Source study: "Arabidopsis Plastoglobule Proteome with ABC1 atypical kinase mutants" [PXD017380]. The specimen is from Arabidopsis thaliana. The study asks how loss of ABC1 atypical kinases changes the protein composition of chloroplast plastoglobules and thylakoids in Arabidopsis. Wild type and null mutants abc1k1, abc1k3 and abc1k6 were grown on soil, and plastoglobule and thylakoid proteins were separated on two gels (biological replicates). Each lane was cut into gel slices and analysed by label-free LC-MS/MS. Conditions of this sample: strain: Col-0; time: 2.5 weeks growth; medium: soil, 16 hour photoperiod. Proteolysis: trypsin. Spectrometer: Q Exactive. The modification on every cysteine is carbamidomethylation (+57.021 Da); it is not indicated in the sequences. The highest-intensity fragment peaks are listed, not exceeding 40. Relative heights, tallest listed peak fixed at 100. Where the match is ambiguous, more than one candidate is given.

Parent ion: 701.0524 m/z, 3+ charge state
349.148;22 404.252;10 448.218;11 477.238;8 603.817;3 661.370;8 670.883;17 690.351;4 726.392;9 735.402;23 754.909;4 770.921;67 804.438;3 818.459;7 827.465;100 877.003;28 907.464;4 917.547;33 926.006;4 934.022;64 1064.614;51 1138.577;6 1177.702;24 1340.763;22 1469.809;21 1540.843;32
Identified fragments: 349.148: b3, 404.252: y3, 448.218: b4, 477.238: internal-LAEY, 670.883: y11(2+), 726.392: y12-H2O(2+), 735.402: y12(2+), 770.921: y13(2+), 818.459: y14-H2O(2+), 827.465: y14(2+), 877.003: y15(2+), 917.547: y8, 934.022: y16(2+), 1064.614: y9, 1177.702: y10, 1340.763: y11, 1469.809: y12, 1540.843: y13
Peptide: SFNVLAEYLFGKNTIKEK
Estimated confidence: almost certain
PTMs: none
Calculated mass: 2100.1255 Da
Mass error: +4.7 ppm
Explained intensity: 94%
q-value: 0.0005
Measured neutral mass: 2100.135 Da
Stretches of unproven order: S1-F2, G11-I15, K16-K18